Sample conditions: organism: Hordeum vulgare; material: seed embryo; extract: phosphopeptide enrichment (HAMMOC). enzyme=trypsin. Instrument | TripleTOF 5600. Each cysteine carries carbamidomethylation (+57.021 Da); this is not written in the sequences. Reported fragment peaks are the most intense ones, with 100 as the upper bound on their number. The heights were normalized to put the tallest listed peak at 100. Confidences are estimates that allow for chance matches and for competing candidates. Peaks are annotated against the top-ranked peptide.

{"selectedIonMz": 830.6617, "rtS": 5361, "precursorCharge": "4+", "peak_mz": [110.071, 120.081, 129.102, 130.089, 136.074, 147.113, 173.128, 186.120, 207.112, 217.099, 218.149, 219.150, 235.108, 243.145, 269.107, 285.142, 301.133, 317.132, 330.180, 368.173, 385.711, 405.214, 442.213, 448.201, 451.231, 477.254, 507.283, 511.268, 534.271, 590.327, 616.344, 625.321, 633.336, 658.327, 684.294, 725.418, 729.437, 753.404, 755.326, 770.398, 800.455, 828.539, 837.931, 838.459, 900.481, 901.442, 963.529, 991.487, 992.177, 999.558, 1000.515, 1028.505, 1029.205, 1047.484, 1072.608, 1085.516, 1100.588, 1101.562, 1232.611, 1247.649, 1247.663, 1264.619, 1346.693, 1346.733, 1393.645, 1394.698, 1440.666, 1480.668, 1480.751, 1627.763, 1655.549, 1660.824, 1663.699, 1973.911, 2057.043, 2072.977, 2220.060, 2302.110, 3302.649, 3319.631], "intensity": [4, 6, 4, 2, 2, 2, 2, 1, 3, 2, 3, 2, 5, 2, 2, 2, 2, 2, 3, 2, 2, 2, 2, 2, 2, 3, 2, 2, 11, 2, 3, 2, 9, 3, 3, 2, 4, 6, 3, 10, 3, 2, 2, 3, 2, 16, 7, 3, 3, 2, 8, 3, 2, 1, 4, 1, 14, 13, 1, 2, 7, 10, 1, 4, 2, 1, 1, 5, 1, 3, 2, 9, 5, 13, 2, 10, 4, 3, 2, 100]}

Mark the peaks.
147.113 (y1) | 218.149 (y2) | 477.254 (y4) | 534.271 (y5) | 633.336 (y6) | 770.398 (y7) | 901.442 (y8) | 451.231 (y8++) | 1000.515 (y9) | 1101.562 (y10) | 1264.619 (y11) | 1393.645 (y12) | 1480.668 (y13) | 1627.763 (y14) | 1973.911 (y18) | 2072.977 (y19) | 2220.060 (y20) | 991.487 (y27+++) | 235.108 (b2) | 405.214 (b4) | 590.327 (b6) | 800.455 (b8) | 963.529 (b9) | 1100.588 (b10) | 1247.663 (b11) | 1346.733 (b12) | 1028.505 (b19++) | 129.102 (y1-H2O) | 130.089 (y1-NH3) | 217.099 (b2-H2O) | 330.180 (b3-H2O) | 837.931 (b16-H2O++) | 2302.110 (b21-H2O) | 207.112 (a2) | 3319.631 (precursor) | 243.145 (internal-GGK) | 269.107 (internal-MH) | 368.173 (internal-VMH) | 448.201 (internal-YHF) | 511.268 (internal-PIYH) | 110.071 (imm. H) | 120.081 (imm. F) | 136.074 (imm. Y)

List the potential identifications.
FSIGGKPIYHFVGTSTFSEYTVMHVGCVAK
Probability: 99%

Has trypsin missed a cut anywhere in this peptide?
No missed sites.

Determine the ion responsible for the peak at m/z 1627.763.
The m/z 1627.763 peak is y14, meaning the last 14 residues (FSEYTVMHVGCVAK), charge 1+.